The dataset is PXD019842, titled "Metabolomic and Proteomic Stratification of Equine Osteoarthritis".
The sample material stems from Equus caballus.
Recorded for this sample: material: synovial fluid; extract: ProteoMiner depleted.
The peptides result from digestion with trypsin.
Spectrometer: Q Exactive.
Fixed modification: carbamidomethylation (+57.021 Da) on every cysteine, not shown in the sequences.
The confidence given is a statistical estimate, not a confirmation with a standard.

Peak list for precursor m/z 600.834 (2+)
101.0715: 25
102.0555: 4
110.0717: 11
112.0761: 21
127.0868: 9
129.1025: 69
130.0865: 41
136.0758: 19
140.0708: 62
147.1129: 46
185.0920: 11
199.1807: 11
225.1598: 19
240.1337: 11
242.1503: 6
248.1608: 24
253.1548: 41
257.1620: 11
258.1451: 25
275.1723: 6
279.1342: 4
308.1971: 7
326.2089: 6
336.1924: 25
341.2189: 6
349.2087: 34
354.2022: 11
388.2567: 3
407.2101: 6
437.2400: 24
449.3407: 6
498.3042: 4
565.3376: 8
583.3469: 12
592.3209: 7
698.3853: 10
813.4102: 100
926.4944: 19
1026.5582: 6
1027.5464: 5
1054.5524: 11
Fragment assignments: 147.1129 y1 +K, 275.1723 y2 +Q, 388.2567 y3 +L, 498.3042 b4, 698.3853 b6 +AE, 813.4102 b7 +D, 407.2101 b7^2+, 926.4944 b8 +L, 1054.5524 b9 +Q, 129.1025 y1-H2O, 130.0865 y1-NH3, 257.1620 y2-H2O, 258.1451 y2-NH3, 199.1807 a2, 1026.5582 a9, 592.3209 prec-NH3^2+, 101.0715 imm Q, 102.0555 imm E
Match: LLRDAEDLQK - 99%
PTMs: none
Matched intensity: 51%
Source protein: Apolipoprotein E (APOE, F6VBP9)
Protein positions: 163-172
Stretches of unproven order: L1-D4, A5-E6